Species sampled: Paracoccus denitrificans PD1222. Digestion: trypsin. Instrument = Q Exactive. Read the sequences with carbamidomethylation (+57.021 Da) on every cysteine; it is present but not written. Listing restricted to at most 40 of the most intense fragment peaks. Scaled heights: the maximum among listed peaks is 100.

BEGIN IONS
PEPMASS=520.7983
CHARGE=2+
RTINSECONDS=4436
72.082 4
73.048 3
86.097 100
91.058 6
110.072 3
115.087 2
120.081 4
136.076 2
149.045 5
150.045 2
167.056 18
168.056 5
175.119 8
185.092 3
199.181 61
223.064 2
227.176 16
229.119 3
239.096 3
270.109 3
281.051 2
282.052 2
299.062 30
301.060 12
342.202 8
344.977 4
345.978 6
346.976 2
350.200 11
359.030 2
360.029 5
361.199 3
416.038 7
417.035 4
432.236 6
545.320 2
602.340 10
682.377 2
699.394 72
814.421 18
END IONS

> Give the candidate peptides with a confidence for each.
1. LIDPGLAWR (confidence 90%)

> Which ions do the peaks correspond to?
86.10 [Imm-L/I] | 699.39 [y6+] | 199.18 [a2+] | 814.42 [y7+] | 227.18 [b2+] | 350.20 [y6++] | 602.34 [y5+] | 342.20 [b3+] | 175.12 [y1+] | 432.24 [y3+] | 229.12 [int ID] | 361.20 [y2+] | 270.11 [int DPG] | 545.32 [y4+]

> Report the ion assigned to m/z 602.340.
The ion observed at m/z 602.340 is y5+. It represents the last 5 residues (GLAWR), charge 1+.

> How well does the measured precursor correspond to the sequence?
The calculated value is m/z 520.7980, and the resulting error is +0.6 ppm.

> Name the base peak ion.
The peak at m/z 86.097 is assigned to Imm-L/I, which represents the immonium ion of leucine or isoleucine.

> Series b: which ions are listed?
b2 and b3.